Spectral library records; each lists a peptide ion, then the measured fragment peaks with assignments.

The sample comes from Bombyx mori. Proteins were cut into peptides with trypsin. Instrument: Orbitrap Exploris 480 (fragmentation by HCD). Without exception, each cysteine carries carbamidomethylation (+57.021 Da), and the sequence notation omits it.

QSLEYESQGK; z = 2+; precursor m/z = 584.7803
126.055 12
128.108 4
129.067 9
129.103 56 y1-H2O
130.087 25 y1-NH3
136.076 36 imm. Y
141.103 5
143.082 4
147.078 4
147.114 39 y1
152.082 4
153.068 4
158.093 4
170.093 20
171.078 31
173.129 11 int. SL-CO
175.121 13
180.078 7
180.104 4
181.062 7
186.125 17 y2-H2O
187.109 4 y2-NH3
188.104 24 a2
198.065 4
198.089 48 b2-H2O
198.110 4
199.073 15 b2-NH3
201.125 8 int. SL
204.136 74 y2
215.141 9 int. LE-CO
216.100 34 b2
237.135 5
240.135 4
243.135 28 int. LE
247.109 13
265.119 13 int. EY-CO
266.152 19
270.146 5
273.121 4 int. SQG
275.104 7 int. EY-H2O
276.067 8
284.161 10
293.116 20 int. EY
293.165 8
294.148 17
310.179 8
311.174 21 b3-H2O
312.157 21 b3-NH3
314.185 14 y3-H2O
315.167 22 y3-NH3
327.132 5 int. ESQ-H2O
329.185 11 b3
332.195 20 y3
345.141 4 int. ESQ
366.180 5
367.165 5
384.194 4
397.175 4
402.201 6 y4-NH3
404.145 6
412.226 4
413.207 4
419.227 71 y4
434.116 12
440.218 24 b4-H2O
441.200 22 b4-NH3
470.208 4
490.199 7
491.182 4
508.209 6 int. YESQ
513.240 5
525.125 6
530.262 20 y5-H2O
531.252 7
548.272 53 y5
558.255 7
561.293 5
566.771 8
567.259 15
575.284 5
575.777 57 precursor-H2O++
603.281 12 b5-H2O
604.262 10 b5-NH3
675.313 4
693.322 5 y6-H2O
694.308 5 y6-NH3
711.335 100 y6
732.325 21 b6-H2O
801.347 7
818.369 4
819.361 12 b7-H2O
822.364 31 y7-H2O
836.388 6
840.378 57 y7
929.415 6
947.422 7 b8-H2O
953.466 32 y8
1004.451 6
1022.463 7
1040.494 20 y9
Assignment confidence: 99%